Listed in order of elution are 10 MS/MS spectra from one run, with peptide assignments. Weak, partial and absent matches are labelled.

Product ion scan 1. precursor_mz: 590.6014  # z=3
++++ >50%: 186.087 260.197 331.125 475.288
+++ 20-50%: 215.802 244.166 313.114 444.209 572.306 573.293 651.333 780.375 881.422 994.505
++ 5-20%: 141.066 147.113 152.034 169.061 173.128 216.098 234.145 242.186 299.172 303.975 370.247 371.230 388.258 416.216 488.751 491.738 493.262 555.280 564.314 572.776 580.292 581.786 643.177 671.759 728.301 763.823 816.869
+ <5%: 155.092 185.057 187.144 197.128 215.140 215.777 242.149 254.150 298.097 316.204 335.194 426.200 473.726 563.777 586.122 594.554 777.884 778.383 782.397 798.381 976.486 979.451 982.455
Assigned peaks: y1 (147.113), y2 (244.166), b2 (298.097), y11²⁺ (564.314), b5 (643.177), b12²⁺ (671.759), b13²⁺ (728.301), b14²⁺ (763.823), y15²⁺ (816.869)
Peptide candidates:
- HC(+57.02)DDDARTENGALAPK [90%]
PTMs: carbamidomethylation on C2
Molecular formula: C70H112N24O28S
Explained intensity: 12%
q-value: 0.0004
Protein: Zinc finger protein 24 (ZNF24, A0ABI0NTK4)
Residues the ladder does not order: A6-A12
Looks chimeric with: GQLTEASSATSK/2 at m/z 590.30, with b2 (186.087), y2 (234.145), b3 (299.172), y3 (335.194), y5 (493.262), y6 (580.292), y7 (651.333), y8 (780.375), y9 (881.422), y10 (994.505)

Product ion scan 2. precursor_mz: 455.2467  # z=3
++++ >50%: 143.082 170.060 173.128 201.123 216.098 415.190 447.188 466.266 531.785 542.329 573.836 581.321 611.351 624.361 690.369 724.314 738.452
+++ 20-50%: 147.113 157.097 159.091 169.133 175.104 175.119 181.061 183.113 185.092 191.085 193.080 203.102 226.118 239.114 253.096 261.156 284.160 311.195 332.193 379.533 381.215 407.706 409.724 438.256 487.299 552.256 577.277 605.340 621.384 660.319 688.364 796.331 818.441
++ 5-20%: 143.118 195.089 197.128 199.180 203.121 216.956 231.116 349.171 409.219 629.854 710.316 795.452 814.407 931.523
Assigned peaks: y1 (175.119), b2-H2O (185.092), b2 (203.102), b3-H2O (284.160), y6²⁺ (381.215), y7²⁺ (409.724), y8²⁺ (466.266), y4 (487.299), y9²⁺ (531.785), y10²⁺ (581.321), y5 (624.361), y7 (818.441), y8 (931.523)
Peptide candidates:
- TTVMIGHHQLAR [99%]
PTMs: none
Molecular formula: C58H98N20O16S
Explained intensity: 23%
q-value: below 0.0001
Residues the ladder does not order: Q9-A11

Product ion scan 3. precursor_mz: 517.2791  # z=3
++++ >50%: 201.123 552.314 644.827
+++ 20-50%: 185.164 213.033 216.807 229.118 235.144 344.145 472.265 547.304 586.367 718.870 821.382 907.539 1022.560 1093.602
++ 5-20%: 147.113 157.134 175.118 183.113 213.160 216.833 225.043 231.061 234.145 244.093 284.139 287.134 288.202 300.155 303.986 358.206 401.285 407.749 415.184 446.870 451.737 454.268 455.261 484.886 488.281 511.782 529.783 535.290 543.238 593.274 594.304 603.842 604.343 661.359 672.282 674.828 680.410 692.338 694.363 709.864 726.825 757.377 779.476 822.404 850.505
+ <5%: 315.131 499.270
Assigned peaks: y1 (147.113), a2 (201.123), b2 (229.118), DD internal (231.061), ADG internal (244.093), DIA internal (300.155), ADGA internal (315.131), b3 (344.145), y3 (358.206), DDIA internal (415.184), y9²⁺ (454.268), y4 (455.261), y10²⁺ (511.782), y5-NH3 (535.290), y11²⁺ (547.304), y5 (552.314), y12²⁺ (603.842), y12²⁺ 13C (604.343), y13²⁺ (661.359), y6 (680.410), y14-H2O²⁺ (709.864), y14²⁺ (718.870), y7 (779.476), y8 (850.505), y9 (907.539), y10 (1022.560), y11 (1093.602)
Peptide candidates:
- IDDIADGAVKPPPNK [99%]
PTMs: none
Molecular formula: C68H112N18O23
Explained intensity: 47%
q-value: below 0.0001
Protein: Hepatoma-derived growth factor-related protein 2 (HDGFL2, F1MT65)
Residues the ladder does not order: P13-N14

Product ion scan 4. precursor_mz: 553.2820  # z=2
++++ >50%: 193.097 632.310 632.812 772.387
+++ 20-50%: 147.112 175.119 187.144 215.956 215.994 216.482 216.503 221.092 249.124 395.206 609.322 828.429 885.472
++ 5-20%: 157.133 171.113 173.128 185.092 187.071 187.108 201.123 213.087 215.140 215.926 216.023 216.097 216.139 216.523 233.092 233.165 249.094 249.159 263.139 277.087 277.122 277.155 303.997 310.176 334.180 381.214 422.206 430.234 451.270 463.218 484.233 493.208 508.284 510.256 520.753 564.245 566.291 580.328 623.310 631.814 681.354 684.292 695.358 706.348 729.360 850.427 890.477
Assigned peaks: y1 (147.112), a2 (193.097), b2 (221.092), y2 (310.176), b3 (334.180), y3 (381.214), YVEA internal (463.218), y4 (510.256), y5 (609.322), y6 (772.387), y7 (885.472)
Peptide candidates:
- GYIYVEAYK [99%]
PTMs: none
Molecular formula: C54H76N10O15
Explained intensity: 30%
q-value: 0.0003
Protein: Transcription elongation factor SPT5 (SUPT5H, A0A3Q1MQ76)
Residues the ladder does not order: G1-Y2

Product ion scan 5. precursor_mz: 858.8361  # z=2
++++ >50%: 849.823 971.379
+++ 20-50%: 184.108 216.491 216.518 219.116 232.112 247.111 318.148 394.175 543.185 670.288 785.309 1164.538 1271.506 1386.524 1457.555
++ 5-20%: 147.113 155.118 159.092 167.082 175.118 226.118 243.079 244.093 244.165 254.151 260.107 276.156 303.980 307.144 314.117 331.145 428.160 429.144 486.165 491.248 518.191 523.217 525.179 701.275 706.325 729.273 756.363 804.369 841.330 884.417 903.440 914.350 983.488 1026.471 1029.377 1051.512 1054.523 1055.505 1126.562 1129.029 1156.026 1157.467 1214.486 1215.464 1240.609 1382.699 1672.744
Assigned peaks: y1 (147.113), W immonium (159.092), a2 (232.112), b2-NH3 (243.079), ADG internal (244.093), b2 (260.107), y2 (307.144), b3-NH3 (314.117), b3 (331.145), y3 (394.175), b4-H2O (428.160), b4-NH3 (429.144), b5-NH3 (486.165), y4 (523.217), b6-NH3 (543.185), y5 (670.288), y13²⁺ (729.273), y6 (785.309), p-H2O²⁺ (849.823), y7 (914.350), y8 (971.379), b10-H2O (1029.377), y9 (1157.467), y10 (1214.486), y11 (1271.506), y12 (1386.524), y13 (1457.555)
Peptide candidates:
- QMADGGWGEDFESC(+57.02)K [99%]
PTMs: carbamidomethylation on C14
Molecular formula: C71H101N19O27S2
Explained intensity: 53%
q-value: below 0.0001
Protein: Lanosterol synthase (LSS, P84466)
Residues the ladder does not order: Q1-M2

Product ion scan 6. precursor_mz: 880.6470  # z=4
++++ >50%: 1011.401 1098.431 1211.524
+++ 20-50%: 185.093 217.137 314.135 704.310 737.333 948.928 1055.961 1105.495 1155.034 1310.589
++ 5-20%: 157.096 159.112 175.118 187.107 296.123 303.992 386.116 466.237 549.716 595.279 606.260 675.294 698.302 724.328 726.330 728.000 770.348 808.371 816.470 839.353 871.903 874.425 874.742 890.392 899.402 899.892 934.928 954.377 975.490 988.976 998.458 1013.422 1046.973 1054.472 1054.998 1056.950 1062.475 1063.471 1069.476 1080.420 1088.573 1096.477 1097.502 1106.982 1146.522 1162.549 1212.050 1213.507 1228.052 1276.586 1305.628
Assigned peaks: a2 (157.096), y1 (175.118), b2 (185.093), b3-H2O (296.123), b3 (314.135), y3 (466.237), y9²⁺ (549.716), y4 (595.279), y10²⁺ (606.260), y18³⁺ (675.294), b19³⁺ (704.310), y5 (724.328), b20³⁺ (737.333), b21³⁺ (770.348), y6 (839.353), y7 (954.377), y8 (1011.401), b19-H2O²⁺ (1046.973), b19²⁺ (1055.961), y28³⁺ (1069.476), y9-H2O (1080.420), b20-H2O²⁺ (1096.477), y9 (1098.431), b20²⁺ (1105.495), b21-NH3²⁺ (1146.522), b21²⁺ (1155.034), y10 (1211.524), y11 (1310.589)
Peptide candidates:
- SPEPGQTWTHEVFSSHSSEVVLSGDDEEYQR [90%]
PTMs: none
Molecular formula: C151H219N41O57
Explained intensity: 65%
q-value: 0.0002
Protein: AHNAK nucleoprotein (AHNAK, A0A3Q1NE82)
Residues the ladder does not order: S1-P2, P4-F13, S14-E19, Y29-Q30

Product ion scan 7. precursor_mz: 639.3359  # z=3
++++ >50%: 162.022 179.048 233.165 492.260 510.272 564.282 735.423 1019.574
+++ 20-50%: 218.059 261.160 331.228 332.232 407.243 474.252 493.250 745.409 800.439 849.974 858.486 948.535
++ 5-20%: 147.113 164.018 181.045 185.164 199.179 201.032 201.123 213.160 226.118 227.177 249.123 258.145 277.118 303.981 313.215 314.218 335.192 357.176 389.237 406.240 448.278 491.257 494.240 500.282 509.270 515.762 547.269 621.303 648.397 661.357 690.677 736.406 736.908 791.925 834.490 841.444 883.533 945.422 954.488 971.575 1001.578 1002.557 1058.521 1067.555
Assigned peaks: y1 (147.113), b2 (218.059), y2-H2O (258.145), y3 (389.237), y12²⁺ (736.406), y12²⁺ 13C (736.908), y6 (745.409), y13-NH3²⁺ (791.925), y13²⁺ (800.439), y14²⁺ (849.974), y7 (858.486), b8 (945.422), y8 (971.575)
Peptide candidates:
- GC(+57.02)VQTRNELLNEILEK [99%]
PTMs: carbamidomethylation on C2
Molecular formula: C80H138N24O28S
Explained intensity: 16%
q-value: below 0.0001
Protein: Steroid 17-alpha-hydroxylase/17,20 lyase (CYP17A1, P05185)
Residues the ladder does not order: G1-C2, T5-E8, N11-I13, L14-E15

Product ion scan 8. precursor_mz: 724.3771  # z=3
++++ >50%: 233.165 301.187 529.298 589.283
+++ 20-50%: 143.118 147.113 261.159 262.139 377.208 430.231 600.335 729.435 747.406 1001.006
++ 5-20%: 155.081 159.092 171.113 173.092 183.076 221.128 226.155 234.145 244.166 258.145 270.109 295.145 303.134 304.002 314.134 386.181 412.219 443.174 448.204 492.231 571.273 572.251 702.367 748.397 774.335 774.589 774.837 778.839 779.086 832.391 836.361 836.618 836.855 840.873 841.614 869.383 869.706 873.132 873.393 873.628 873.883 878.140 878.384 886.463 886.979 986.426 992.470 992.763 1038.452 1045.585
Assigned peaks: a2 (143.118), y1 (147.113), W immonium (159.092), b2 (171.113), y2 (234.145), a3 (258.145), y6 (729.435), y17²⁺ (1001.006)
Peptide candidates:
- AVDDLNLHSYSNLPIWVSK [60%]

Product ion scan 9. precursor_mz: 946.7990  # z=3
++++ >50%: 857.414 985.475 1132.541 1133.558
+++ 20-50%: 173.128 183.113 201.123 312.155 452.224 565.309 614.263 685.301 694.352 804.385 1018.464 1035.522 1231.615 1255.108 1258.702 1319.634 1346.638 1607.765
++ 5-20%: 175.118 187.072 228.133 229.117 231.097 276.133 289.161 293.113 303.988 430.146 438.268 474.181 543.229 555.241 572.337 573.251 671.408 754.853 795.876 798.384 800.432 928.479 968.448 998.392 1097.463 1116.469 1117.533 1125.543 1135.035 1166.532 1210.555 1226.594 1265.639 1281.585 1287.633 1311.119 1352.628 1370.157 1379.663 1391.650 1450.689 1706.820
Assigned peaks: a2 (173.128), y1 (175.118), b2-H2O (183.113), EG internal (187.072), b2 (201.123), NL internal (228.133), LD internal (229.117), TE internal (231.097), FQ internal (276.133), y2 (289.161), YE internal (293.113), b3-H2O (312.155), y3 (452.224), b6-H2O (555.241), y4 (565.309), b6 (573.251), y5 (694.352), b14-NH3²⁺ (795.876), b14²⁺ (804.385), y6 (857.414), y7-NH3 (968.448), y7 (985.475), y8 (1132.541), y17²⁺ (1133.558), y19²⁺ (1226.594), y9 (1231.615), y20²⁺ (1255.108), y21-NH3²⁺ (1311.119), y21²⁺ (1319.634), y10 (1346.638), y22²⁺ (1370.157), b12 (1379.663), b14 (1607.765), b15 (1706.820)
Peptide candidates:
- VTEGGEPYRLYNLDVFQYELYNR [99%]
PTMs: none
Molecular formula: C130H188N32O40
Explained intensity: 69%
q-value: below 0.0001
Protein: Neutral alpha-glucosidase AB (GANAB, F1N6Y1)
Residues the ladder does not order: G5-E6, P7-N12

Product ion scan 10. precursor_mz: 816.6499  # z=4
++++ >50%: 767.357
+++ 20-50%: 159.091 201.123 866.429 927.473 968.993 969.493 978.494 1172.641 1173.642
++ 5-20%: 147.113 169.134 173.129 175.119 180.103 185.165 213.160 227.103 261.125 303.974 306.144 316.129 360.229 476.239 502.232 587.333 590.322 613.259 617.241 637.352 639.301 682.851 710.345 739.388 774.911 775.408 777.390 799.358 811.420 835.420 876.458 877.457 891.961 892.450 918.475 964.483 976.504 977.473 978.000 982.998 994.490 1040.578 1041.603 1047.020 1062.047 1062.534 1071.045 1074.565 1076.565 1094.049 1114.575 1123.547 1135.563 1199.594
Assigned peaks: y1 (147.113), W immonium (159.091), y2-NH3 (201.123), b3 (306.144), WE internal (316.129), y4 (476.239), y5 (639.301), y6 (710.345), y7 (767.357), b16²⁺ (835.420), y8 (866.429), b17²⁺ (891.961), b18-H2O²⁺ (918.475), b18²⁺ (927.473), b19-H2O²⁺ (968.993), b19-H2O²⁺ 13C (969.493), y9-NH3 (977.473), b19²⁺ (978.000), b19²⁺ 13C (978.494), y9 (994.490), b20-H2O²⁺ (1062.047), b20²⁺ (1071.045), y10 (1123.547), b21²⁺ (1135.563), b22²⁺ (1199.594)
Peptide candidates:
- TGFPLSGAHFTPTHAFLATWEQVGAYEEAK [90%]
PTMs: none
Molecular formula: C152H215N37O44
Explained intensity: 51%
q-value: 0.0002
Protein: Nidogen-2 (NID2, A7E306)
Residues the ladder does not order: T1-F3, P4-F16, E27-A29

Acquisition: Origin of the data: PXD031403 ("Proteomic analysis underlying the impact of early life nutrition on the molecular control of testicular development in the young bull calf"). The specimen is from Bos taurus. Conditions of this sample: material: testes parenchyma. Enzyme: trypsin. Instrument = Q Exactive; fragmentation = HCD.